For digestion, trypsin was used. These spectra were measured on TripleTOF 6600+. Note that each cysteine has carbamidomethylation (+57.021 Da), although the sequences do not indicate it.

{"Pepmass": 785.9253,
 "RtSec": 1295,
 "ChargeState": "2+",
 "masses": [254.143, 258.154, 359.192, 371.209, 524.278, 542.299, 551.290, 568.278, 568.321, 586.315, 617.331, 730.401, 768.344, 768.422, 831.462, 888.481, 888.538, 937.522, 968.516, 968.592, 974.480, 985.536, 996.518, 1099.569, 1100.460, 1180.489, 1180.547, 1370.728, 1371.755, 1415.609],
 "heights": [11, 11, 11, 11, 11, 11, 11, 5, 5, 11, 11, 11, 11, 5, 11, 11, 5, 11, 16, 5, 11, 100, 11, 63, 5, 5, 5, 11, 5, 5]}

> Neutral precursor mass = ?
Taking the proton mass 1.00728 off the m/z and then multiplying by 2 gives 1569.836 Da.

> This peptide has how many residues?
The peptide has 15 residues.

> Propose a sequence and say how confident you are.
SLGLTNPGTIENLNK (high, 98%)

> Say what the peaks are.
y_9 (985.536) | y_10 (1099.569) | y_9-NH3 (968.516) | y_8 (888.481) | b_6 (586.315) | y_5 (617.331) | y_6 (730.401) | y_7 (831.462) | y_13 (1370.728)

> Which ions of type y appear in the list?
y5, y6, y7, y8, y9, y10 and y13.

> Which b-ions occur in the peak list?
b6.

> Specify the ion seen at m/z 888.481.
The signal at m/z 888.481 corresponds to y_8, namely the last 8 residues (GTIENLNK), charge 1+.